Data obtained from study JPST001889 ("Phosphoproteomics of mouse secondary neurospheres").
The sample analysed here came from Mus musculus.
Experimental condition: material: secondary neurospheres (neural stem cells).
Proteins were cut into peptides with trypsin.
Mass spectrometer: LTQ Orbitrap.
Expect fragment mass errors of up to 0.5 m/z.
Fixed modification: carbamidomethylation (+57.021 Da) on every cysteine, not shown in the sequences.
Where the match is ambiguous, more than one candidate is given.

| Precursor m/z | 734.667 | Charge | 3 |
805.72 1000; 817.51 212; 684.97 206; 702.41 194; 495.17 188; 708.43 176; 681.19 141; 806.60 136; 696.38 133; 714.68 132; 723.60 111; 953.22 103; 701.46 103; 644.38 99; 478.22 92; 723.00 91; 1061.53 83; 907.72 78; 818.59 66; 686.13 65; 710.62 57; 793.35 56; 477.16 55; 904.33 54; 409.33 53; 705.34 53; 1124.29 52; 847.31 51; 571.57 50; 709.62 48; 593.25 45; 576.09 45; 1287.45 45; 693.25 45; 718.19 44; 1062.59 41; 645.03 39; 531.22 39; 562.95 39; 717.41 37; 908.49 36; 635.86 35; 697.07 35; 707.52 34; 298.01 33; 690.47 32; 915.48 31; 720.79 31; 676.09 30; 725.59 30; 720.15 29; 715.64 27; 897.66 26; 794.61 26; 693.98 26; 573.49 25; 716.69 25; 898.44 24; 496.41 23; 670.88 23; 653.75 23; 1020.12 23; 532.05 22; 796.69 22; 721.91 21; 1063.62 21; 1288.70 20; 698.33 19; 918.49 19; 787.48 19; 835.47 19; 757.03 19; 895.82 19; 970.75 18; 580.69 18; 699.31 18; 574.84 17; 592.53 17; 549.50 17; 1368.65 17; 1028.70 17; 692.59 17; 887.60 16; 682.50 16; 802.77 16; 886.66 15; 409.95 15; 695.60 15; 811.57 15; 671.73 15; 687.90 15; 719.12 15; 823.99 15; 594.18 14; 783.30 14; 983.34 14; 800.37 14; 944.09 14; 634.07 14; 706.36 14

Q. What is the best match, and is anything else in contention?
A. CHNT[+79.9663]PPKPEPFPFGPSGQK, probability 99%

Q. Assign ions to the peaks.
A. 298.01 [b2+], 495.17 [b4-H3PO4+ or b12+++], 573.49 [y6+], 576.09 [b4-NH3+], 593.25 [b4+], 594.18 [b4+ isotope], 644.38 [y12++ or b11-H3PO4++], 708.43 [y13++], 805.72 [y15++], 817.51 [y8+], 818.59 [y8+ isotope], 953.22 [y17++], 1061.53 [y10+], 1062.59 [y10+ isotope]

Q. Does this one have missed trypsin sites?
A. No missed sites.

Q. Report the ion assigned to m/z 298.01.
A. The peak at m/z 298.01 comes from b2+, that is, the first 2 residues (CH), charge 1+.